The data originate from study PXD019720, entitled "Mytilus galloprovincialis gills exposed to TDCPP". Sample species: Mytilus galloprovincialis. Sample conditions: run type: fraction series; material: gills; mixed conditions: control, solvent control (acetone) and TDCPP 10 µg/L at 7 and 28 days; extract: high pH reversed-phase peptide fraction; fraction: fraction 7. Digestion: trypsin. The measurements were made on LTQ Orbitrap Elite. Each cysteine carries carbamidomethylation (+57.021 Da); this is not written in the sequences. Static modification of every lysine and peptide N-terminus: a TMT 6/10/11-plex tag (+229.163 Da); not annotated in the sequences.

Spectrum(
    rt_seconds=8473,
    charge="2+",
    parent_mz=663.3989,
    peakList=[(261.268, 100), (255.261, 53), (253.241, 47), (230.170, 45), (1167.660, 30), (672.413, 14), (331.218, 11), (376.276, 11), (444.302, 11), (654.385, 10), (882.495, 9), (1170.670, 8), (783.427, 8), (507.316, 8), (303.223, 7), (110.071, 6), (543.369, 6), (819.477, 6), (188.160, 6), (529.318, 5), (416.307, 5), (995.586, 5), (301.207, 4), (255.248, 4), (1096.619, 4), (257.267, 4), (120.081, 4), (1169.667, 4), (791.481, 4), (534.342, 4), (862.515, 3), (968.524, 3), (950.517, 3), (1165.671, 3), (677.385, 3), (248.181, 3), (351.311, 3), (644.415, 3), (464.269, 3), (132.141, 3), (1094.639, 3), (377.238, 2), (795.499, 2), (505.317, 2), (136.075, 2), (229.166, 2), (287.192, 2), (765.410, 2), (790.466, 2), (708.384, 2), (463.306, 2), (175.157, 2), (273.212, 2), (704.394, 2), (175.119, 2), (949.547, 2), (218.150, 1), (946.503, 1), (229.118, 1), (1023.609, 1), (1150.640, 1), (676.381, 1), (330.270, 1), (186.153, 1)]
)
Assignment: TIVEFMK
Estimated confidence: 99%
Calculated mass: 1324.7830 Da | Share of listed intensity explained: 33% | Backbone bonds with an ion: 6 of 6 | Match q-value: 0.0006 | From protein: MYND-type domain-containing protein (MGAL_10B087247, A0A8B6FE35) | Location: 351-357 | Protein's organism: Mytilus galloprovincialis | Order not fixed by the main ion series: none
Explained peaks: tag ion (230.17); b4 (672.41); b1 (331.22); y1 (376.28); b2 (444.30); y3 (654.39); y5 (882.50); y4 (783.43); y2 (507.32); a1 (303.22); b3 (543.37); b5 (819.48); a2 (416.31); y6 (995.59); immonium F (120.08); a5 (791.48); b6 (950.52); a4 (644.42); y4-18 (765.41)